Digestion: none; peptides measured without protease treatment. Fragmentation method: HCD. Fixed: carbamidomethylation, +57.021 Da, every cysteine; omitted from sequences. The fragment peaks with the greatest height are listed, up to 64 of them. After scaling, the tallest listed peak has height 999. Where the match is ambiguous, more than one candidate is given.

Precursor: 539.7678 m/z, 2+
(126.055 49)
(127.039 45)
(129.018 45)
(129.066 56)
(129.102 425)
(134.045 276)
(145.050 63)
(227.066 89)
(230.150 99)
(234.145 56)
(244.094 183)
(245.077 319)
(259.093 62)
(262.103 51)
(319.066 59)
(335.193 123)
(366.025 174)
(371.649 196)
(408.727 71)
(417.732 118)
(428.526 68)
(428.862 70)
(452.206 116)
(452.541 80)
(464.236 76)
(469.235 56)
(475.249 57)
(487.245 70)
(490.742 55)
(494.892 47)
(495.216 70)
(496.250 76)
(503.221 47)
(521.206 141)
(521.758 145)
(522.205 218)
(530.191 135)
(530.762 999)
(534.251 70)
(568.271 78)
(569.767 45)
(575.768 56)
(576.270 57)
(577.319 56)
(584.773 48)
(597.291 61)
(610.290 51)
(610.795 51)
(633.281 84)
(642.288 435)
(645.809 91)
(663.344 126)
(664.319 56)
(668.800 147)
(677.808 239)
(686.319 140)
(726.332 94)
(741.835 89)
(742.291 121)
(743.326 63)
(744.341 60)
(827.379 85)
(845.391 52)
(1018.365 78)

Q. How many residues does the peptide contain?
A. 9 residues.

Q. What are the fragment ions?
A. 234.145 y2 +KS, 335.193 y3 +T, 464.236 y4 +E, 577.319 y5 +L, 417.732 y7 2+ +EK, 475.249 y8 2+ +D, 245.077 b2 +ED, 744.341 b6, 845.391 b7 +T, 487.245 b8 2+ +K, 408.727 y7-H2O 2+, 227.066 b2-H2O, 597.291 b5-H2O, 726.332 b6-H2O, 827.379 b7-H2O, 530.762 p-H2O 2+

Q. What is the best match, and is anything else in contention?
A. EDEKLETKS
Estimated probability: 0.99
Competing matches: nothing close

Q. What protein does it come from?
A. Transmembrane protein 65 (TMEM65, Q6PI78), residues 232 to 240.

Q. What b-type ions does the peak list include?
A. b2, b6, b7 and b8.

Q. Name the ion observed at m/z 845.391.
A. For m/z 845.391, the assignment is b7: the first 7 residues (EDEKLET), charge 1+.

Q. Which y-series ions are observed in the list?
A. y2, y3, y4, y5, y7 and y8.